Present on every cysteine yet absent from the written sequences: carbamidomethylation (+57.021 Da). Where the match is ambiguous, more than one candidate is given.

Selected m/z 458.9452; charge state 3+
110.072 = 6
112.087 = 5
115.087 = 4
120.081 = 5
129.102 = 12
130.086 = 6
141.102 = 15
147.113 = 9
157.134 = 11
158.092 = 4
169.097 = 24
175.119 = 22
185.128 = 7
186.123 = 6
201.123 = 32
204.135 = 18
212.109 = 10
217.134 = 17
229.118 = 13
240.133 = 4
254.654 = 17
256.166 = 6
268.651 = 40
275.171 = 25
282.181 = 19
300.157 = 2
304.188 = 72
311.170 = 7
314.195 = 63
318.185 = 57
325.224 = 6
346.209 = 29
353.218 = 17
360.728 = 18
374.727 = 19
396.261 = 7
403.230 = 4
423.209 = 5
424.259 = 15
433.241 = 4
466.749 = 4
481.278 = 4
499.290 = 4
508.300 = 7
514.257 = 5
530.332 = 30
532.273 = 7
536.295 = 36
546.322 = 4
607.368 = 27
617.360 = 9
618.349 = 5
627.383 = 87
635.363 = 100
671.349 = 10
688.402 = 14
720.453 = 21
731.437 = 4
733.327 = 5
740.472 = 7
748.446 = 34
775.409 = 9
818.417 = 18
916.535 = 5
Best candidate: HRELVLPALAAGK [99%]
Modifications: none; Formula: C62H107N19O16; Precursor mass error: -0.4 ppm; Residues whose order the peaks leave open: H1-E3
Annotation: immonium H (110.072), immonium R-NH3 (112.087), y1-H2O (129.102), y1-NH3 (130.086), int. PA-CO (141.102), y1 (147.113), int. AL-CO (157.134), int. PA (169.097), int. AL (185.128), y2-H2O (186.123), y2 (204.135), b3^2 (212.109), int. ALA (256.166), b4^2 (268.651), y3 (275.171), int. LPA (282.181), y7^2 (314.195), b5^2 (318.185), y4 (346.209), int. PALA (353.218), b6^2 (374.727), b3 (423.209), int. PALAA (424.259), int. PALAAG (481.278), a4 (508.300), y6 (530.332), b4 (536.295), a5 (607.368), y7 (627.383), b5 (635.363), a6 (720.453), y8 (740.472), b6 (748.446), b8 (916.535)

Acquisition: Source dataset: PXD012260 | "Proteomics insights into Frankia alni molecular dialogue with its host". The sample is from Frankia alni ACN14a. Experimental condition: strain: ACN14a. Digestion was done with trypsin. Mass spectrometer: Q Exactive.